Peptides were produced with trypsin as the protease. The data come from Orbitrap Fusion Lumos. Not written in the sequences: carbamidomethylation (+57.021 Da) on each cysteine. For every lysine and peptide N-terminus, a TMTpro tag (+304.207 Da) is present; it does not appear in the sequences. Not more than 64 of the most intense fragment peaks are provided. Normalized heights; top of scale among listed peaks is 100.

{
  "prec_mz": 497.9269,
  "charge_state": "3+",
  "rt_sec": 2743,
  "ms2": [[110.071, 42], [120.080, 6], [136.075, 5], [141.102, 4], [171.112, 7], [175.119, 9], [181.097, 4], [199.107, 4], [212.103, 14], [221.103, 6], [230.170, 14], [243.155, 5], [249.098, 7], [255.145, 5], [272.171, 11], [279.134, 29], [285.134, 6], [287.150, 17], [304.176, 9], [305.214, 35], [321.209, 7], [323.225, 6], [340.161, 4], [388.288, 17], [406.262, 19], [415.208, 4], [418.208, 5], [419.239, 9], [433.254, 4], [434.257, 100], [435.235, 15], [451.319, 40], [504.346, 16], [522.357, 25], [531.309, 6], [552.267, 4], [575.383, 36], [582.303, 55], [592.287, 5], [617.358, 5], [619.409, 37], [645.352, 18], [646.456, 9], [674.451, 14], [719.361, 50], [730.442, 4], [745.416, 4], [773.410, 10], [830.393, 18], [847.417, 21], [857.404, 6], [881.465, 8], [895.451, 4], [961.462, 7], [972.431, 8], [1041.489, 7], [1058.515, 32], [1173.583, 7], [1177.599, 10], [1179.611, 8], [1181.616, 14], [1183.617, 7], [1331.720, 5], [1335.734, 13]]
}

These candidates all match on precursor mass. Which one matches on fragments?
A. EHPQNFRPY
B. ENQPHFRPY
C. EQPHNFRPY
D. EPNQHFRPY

Option D, EPNQHFRPY.

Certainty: 0.99
Fragment assignments:
110.071 imm H
120.080 imm F
136.075 imm Y
212.103 PN internal
279.134 y2
285.134 HF internal
304.176 FR internal
305.214 whole tag
340.161 PNQ internal
406.262 a1
418.208 y3-NH3
434.257 b1
435.235 y3
531.309 b2
582.303 y4
617.358 a3
645.352 b3
719.361 y5
745.416 a4
773.410 b4
830.393 y6-NH3
847.417 y6
961.462 y7
1041.489 y8-NH3
1058.515 y8